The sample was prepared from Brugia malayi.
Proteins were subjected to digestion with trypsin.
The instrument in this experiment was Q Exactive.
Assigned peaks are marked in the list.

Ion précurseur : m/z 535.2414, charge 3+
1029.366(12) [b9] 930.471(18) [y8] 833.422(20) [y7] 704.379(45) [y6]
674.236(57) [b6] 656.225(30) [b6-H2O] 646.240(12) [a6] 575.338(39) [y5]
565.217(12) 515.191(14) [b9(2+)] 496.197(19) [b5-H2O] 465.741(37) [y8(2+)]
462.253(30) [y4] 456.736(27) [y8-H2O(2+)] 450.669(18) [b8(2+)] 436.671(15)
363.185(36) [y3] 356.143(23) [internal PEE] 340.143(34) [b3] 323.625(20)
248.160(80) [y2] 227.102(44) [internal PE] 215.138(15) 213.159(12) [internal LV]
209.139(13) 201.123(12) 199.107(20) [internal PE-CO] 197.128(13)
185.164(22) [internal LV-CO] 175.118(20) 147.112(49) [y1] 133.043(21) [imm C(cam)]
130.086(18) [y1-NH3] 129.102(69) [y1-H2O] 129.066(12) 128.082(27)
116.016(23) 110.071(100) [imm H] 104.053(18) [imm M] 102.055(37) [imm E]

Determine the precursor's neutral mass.
Computed: 1602.702 Da. Method: (m/z − 1.00728) × 3.

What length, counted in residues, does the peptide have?
Residues: 14.

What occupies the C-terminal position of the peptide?
Lysine, K.

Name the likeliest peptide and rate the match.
{"MAHSSC[+57.0215]PEELVDTK": "confident, 99%"}

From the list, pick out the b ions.
b3, b6, b8 and b9.

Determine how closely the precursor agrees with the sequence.
We calculate m/z 535.2412, so the error is +0.4 ppm.

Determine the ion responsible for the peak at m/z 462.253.
m/z 462.253, ion y4, the last 4 residues (VDTK), charge 1+.